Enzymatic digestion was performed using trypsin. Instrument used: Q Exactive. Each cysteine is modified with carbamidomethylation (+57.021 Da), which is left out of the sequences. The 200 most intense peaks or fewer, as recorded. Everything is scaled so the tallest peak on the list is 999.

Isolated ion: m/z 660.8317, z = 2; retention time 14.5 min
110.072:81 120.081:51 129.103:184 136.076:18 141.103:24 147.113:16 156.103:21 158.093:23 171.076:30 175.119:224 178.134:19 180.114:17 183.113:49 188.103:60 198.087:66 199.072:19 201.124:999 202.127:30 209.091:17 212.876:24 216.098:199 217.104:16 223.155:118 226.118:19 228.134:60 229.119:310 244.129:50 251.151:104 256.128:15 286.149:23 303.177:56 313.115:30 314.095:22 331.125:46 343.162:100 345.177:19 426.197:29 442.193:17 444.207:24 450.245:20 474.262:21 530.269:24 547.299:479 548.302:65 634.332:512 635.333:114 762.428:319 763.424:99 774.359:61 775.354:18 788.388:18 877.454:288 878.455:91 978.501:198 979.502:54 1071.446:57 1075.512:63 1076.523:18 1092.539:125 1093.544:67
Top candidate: DLNSEKSPFQR (99%)
Mods: none | Elemental formula: C56H89N17O20 | Mass error: +1.4 ppm | Cleavages seen: 8 of 10 | Residues whose order the peaks leave open: D1-L2, S4-E5
Matched peaks: y1 +R = 175.119, y2 +Q = 303.177, y3 +F = 450.245, y4 +P = 547.299, y5 +S = 634.332, y6 +K = 762.428, y8 +SE = 978.501, y9 +N = 1092.539, b2 +DL = 229.119, b3 +N = 343.162, b7 = 774.359, y1-NH3 = 158.093, y2-NH3 = 286.149, y4-NH3 = 530.269, y9-NH3 = 1075.512, a2 = 201.124, internal LN = 228.134, internal NSE-H2O = 313.115, internal NSE = 331.125, internal SEK = 345.177, internal LNSE = 444.207, immonium F = 120.081, a2 iso1 = 202.127, y4 iso1 = 548.302, y5 iso1 = 635.333, y6 iso1 = 763.424, y8 iso1 = 979.502, y9-NH3 iso1 = 1076.523, y9 iso1 = 1093.544